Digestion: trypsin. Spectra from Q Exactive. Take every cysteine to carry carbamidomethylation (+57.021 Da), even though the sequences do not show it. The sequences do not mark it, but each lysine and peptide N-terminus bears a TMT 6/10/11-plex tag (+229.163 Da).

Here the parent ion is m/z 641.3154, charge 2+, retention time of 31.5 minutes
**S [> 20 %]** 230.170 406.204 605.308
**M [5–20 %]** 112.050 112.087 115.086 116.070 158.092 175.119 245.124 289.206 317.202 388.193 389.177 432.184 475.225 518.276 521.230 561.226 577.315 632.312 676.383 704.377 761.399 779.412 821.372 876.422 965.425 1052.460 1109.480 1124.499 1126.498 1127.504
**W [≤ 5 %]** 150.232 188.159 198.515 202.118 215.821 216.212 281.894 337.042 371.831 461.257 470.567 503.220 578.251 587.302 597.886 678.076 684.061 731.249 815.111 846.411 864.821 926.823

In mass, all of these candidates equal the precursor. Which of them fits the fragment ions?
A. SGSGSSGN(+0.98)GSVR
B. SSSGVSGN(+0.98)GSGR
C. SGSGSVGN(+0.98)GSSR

Which one? C, SGSGSVGN(+0.98)GSSR. The counts of b and y ions that match are 7 for A, 3 for B and 13 for C.

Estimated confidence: 99%
Fragment annotation:
175.12	y1
406.20	y4
521.23	y5
578.25	y6
821.37	y9
965.43	y11
317.20	b1
461.26	b3
518.28	b4
605.31	b5
704.38	b6
761.40	b7
876.42	b8
158.09	y1-NH3
245.12	y2-NH3
388.19	y4-H2O
389.18	y4-NH3
503.22	y5-H2O
561.23	y6-NH3
587.30	b5-H2O
289.21	a1
577.32	a5
676.38	a6
632.31	precursor-H2O++
112.09	imm(R-NH3)
230.17	cleaved tag